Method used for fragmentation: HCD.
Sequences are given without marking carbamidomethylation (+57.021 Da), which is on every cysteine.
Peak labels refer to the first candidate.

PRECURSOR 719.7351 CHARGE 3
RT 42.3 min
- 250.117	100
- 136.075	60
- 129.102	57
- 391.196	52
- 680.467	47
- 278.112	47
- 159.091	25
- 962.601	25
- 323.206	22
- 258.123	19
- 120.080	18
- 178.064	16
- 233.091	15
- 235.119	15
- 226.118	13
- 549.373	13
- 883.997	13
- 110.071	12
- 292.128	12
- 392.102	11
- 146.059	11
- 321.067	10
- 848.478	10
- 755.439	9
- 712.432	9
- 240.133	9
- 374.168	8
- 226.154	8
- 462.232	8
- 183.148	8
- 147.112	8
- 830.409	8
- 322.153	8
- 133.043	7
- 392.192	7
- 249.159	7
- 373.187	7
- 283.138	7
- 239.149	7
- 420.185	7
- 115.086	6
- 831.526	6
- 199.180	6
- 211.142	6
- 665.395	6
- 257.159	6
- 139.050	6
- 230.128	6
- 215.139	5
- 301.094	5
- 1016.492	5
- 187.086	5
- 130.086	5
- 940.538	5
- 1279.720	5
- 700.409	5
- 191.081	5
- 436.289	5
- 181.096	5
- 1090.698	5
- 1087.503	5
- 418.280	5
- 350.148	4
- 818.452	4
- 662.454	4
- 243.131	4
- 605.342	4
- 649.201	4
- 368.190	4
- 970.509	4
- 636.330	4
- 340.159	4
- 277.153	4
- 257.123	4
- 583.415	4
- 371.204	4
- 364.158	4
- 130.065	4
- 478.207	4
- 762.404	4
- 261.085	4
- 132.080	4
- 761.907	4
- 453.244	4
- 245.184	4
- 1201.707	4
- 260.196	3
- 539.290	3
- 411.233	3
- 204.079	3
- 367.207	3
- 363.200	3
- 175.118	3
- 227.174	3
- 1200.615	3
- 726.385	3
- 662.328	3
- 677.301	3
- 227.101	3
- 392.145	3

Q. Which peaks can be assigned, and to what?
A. 245.18 = y2; 583.42 = y5; 680.47 = y6; 962.60 = y9; 1090.70 = y10; 755.44 = y13(2+); 848.48 = y14(2+); 884.00 = y15(2+); 940.54 = y16(2+); 278.11 = b2; 391.20 = b3; 462.23 = b4; 227.17 = y2-H2O; 665.40 = y12-NH3(2+); 261.09 = b2-NH3; 373.19 = b3-H2O; 374.17 = b3-NH3; 250.12 = a2; 363.20 = a3; 226.12 = internal QP; 226.15 = internal KP; 230.13 = internal AW-CO; 249.16 = internal YL-CO; 257.12 = internal QQ; 257.16 = internal QK; 258.12 = internal AW; 277.15 = internal YL; 283.14 = internal PGQ; 292.13 = internal YQ; 322.15 = internal WY-CO; 323.21 = internal PPK; 350.15 = internal WY; 371.20 = internal LAW; 411.23 = internal QKPG; 420.19 = internal YQQ; 436.29 = internal PPKL; 478.21 = internal WYQ; 549.37 = internal PPKLL; 605.34 = internal PGQPPK; 136.08 = Imm-Y; 159.09 = Imm-W

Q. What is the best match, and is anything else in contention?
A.
1) NYLAWYQQKPGQPPKLLI (confident)